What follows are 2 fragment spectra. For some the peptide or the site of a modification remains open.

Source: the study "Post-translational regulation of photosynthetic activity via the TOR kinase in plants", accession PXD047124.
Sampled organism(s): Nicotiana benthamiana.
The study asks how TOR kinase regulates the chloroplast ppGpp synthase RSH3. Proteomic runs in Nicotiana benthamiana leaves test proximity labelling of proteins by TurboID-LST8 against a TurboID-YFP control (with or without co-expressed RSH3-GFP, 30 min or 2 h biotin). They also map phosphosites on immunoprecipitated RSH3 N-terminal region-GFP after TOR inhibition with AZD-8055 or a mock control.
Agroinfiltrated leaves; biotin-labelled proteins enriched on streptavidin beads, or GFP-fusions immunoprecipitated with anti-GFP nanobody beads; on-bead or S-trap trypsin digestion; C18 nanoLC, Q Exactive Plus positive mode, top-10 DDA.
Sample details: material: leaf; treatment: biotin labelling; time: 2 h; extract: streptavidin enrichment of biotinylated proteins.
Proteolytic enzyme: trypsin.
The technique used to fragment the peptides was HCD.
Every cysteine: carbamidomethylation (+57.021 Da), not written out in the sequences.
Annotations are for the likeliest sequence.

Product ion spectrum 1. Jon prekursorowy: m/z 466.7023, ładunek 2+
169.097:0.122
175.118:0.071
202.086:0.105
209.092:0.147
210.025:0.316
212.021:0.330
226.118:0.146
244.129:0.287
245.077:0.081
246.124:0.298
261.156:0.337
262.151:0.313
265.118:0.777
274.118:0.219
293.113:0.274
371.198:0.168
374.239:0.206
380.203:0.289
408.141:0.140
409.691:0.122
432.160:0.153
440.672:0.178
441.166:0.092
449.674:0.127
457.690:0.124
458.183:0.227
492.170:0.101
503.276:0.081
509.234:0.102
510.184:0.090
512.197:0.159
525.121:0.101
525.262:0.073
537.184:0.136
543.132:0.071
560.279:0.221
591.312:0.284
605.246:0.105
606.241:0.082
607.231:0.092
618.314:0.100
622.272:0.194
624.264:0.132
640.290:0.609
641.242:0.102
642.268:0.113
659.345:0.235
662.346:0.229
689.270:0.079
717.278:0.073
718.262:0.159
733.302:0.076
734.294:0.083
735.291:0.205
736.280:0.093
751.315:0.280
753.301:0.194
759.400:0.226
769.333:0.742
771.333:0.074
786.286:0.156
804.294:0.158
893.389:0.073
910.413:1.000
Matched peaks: 261.156 -> y2 +NK | 374.239 -> y3 +I | 525.262 -> y4 +E[+21.9819] | 640.290 -> y5 +D | 769.333 -> y6 +E | 293.113 -> b2 +YE | 408.141 -> b3 +D | 786.286 -> b6 +E[+21.9819]IN | 244.129 -> y2-NH3 | 751.315 -> y6-H2O | 265.118 -> a2 | 458.183 -> prec-NH3^2+
Top candidate: YEDEINK with a sodium ion in place of a proton (+21.982 Da) (unlocalised) (0.90)
Neutral mass: 931.390 Da

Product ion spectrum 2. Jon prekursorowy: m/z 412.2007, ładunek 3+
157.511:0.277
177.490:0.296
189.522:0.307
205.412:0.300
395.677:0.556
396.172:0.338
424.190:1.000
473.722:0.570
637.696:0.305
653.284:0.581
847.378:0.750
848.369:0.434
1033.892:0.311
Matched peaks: nothing assigned
Top candidate: not identified
Neutral mass: 1233.580 Da